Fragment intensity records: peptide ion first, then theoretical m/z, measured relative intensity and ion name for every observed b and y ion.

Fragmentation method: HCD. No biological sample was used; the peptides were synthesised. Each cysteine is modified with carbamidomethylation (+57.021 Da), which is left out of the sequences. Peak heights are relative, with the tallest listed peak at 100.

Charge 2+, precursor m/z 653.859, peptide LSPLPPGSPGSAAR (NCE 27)
175.119 ... 1 "y1"
201.123 ... 1 "b2"
246.156 ... 1 "y2"
298.176 ... 7 "b3"
400.206 ... 1 "y9^2"
411.260 ... 7 "b4"
448.733 ... 100 "y10^2"
505.275 ... 1 "y11^2"
508.313 ... 1 "b5"
553.801 ... 13 "y12^2"
558.299 ... 1 "y6"
597.317 ... 4 "y13^2"
605.366 ... 1 "b6"
662.387 ... 1 "b7"
702.353 ... 1 "y8"
749.419 ... 1 "b8"
799.406 ... 6 "y9"
896.458 ... 36 "y10"
1009.543 ... 1 "y11"
1106.595 ... 1 "y12"

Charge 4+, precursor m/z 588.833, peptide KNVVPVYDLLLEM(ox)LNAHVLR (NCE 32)
175.119 ... 12 "y1"
262.669 ... 2 "y4^2"
269.671 ... 8 "b5^2"
288.203 ... 13 "y2"
298.187 ... 2 "y5^2"
319.205 ... 2 "b6^2"
355.209 ... 5 "y6^2"
387.271 ... 14 "y3"
404.557 ... 2 "y10^3"
411.751 ... 5 "y7^2"
441.282 ... 59 "b4"
458.250 ... 11 "b8^2"
485.269 ... 23 "y8^2"
514.792 ... 7 "b9^2"
518.289 ... 9 "y13^3"
524.330 ... 17 "y4"
538.335 ... 13 "b5"
549.790 ... 42 "y9^2"
595.367 ... 15 "y5"
606.332 ... 100 "y10^2"
637.403 ... 54 "b6"
662.874 ... 45 "y11^2"
709.410 ... 24 "y6"
719.416 ... 14 "y12^2"
776.929 ... 16 "y13^2"
800.466 ... 9 "b7"
822.494 ... 19 "y7"
858.461 ... 9 "y14^2"
915.493 ... 61 "b8"
969.530 ... 10 "y8"
1028.578 ... 28 "b9"
1098.572 ... 10 "y9"
1141.662 ... 7 "b10"
1211.656 ... 4 "y10"

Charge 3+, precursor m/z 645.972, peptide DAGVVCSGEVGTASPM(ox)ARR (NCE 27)
187.071 ... 6 "b2"
244.093 ... 23 "b3"
343.161 ... 16 "b4"
442.230 ... 3 "b5"
531.280 ... 1 "y10^2"
624.312 ... 8 "y12^2"
667.828 ... 26 "y13^2"
747.843 ... 72 "y14^2"
797.377 ... 100 "y15^2"
846.911 ... 3 "y16^2"
875.422 ... 16 "y17^2"

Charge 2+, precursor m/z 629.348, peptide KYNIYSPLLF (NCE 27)
166.086 ... 30 "y1"
279.170 ... 23 "y2"
292.166 ... 1 "b2"
385.198 ... 2 "b6^2"
392.254 ... 1 "y3"
406.208 ... 1 "b3"
433.724 ... 8 "b7^2"
489.307 ... 7 "y4"
519.293 ... 5 "b4"
546.808 ... 1 "b9^2"
576.339 ... 3 "y5"
682.356 ... 7 "b5"
739.403 ... 1 "y6"
769.388 ... 20 "b6"
866.441 ... 2 "b7"
979.525 ... 100 "b8"
1092.609 ... 29 "b9"

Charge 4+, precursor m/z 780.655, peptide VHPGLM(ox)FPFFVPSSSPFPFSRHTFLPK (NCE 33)
147.113 ... 39 "y1"
237.135 ... 10 "b2"
244.166 ... 100 "y2"
326.168 ... 14 "b6^2"
357.250 ... 10 "y3"
399.702 ... 9 "b7^2"
448.228 ... 20 "b8^2"
504.293 ... 8 "b5"
521.763 ... 10 "b9^2"
595.297 ... 10 "b10^2"
611.321 ... 11 "y16^3"
615.343 ... 7 "y10^2"
651.328 ... 15 "b6"
737.404 ... 23 "y12^2"
780.389 ... 18 "b14^2"
780.920 ... 61 "y13^2"
798.397 ... 41 "b7"
824.436 ... 16 "y14^2"
867.952 ... 20 "y15^2"
910.470 ... 6 "y23^3"
916.478 ... 58 "y16^2"
959.484 ... 7 "b25^3"
1007.514 ... 9 "y26^3"
1042.518 ... 27 "b9"
1161.607 ... 10 "y20^2"
1189.586 ... 20 "b10"
1189.593 ... 20 "b21^2"
1229.679 ... 18 "y10"
1288.655 ... 9 "b11"
1473.800 ... 9 "y12"

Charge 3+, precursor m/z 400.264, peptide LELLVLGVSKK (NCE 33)
147.113 ... 9 "y1"
231.158 ... 3 "y4^2"
243.134 ... 75 "b2"
259.668 ... 6 "y5^2"
275.208 ... 12 "y2"
316.211 ... 10 "y6^2"
356.218 ... 68 "b3"
362.240 ... 35 "y3"
365.745 ... 6 "y7^2"
422.287 ... 7 "y8^2"
461.308 ... 12 "y4"
469.302 ... 22 "b4"
478.829 ... 7 "y9^2"
518.330 ... 100 "y5"
543.350 ... 5 "y10^2"
568.370 ... 7 "b5"
631.414 ... 62 "y6"
730.482 ... 43 "y7"
843.566 ... 15 "y8"

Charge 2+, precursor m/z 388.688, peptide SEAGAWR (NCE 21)
175.119 ... 3 "y1"
217.082 ... 51 "b2"
280.651 ... 3 "y5^2"
288.119 ... 7 "b3"
361.198 ... 6 "y2"
432.235 ... 2 "y3"
489.257 ... 31 "y4"
560.294 ... 100 "y5"
689.337 ... 1 "y6"

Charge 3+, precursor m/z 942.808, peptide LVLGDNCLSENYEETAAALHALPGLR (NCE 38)
175.119 ... 22 "y1"
213.160 ... 57 "b2"
288.203 ... 2 "y2"
326.244 ... 4 "b3"
345.224 ... 5 "y3"
382.232 ... 18 "y7^2"
438.774 ... 3 "y8^2"
442.277 ... 100 "y4"
498.292 ... 2 "b5"
509.811 ... 3 "y10^2"
545.330 ... 3 "y11^2"
555.361 ... 35 "y5"
595.854 ... 4 "y12^2"
612.335 ... 3 "b6"
626.398 ... 52 "y6"
660.375 ... 5 "y13^2"
724.896 ... 3 "y14^2"
763.457 ... 65 "y7"
772.366 ... 3 "b7"
806.428 ... 2 "y15^2"
876.541 ... 29 "y8"
947.578 ... 29 "y9"
971.487 ... 4 "y18^2"
1018.616 ... 35 "y10"
1089.653 ... 24 "y11"
1190.700 ... 23 "y12"
1215.567 ... 2 "b11"
1319.743 ... 21 "y13"
1448.786 ... 21 "y14"
1611.849 ... 9 "y15"
1725.892 ... 5 "y16"
1941.966 ... 3 "y18"

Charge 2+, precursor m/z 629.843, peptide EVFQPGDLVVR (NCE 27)
175.119 ... 13 "y1"
229.118 ... 13 "b2"
274.187 ... 8 "y2"
376.187 ... 4 "b3"
378.224 ... 9 "y7^2"
486.340 ... 6 "y4"
755.441 ... 100 "y7"
883.500 ... 11 "y8"
1030.568 ... 9 "y9"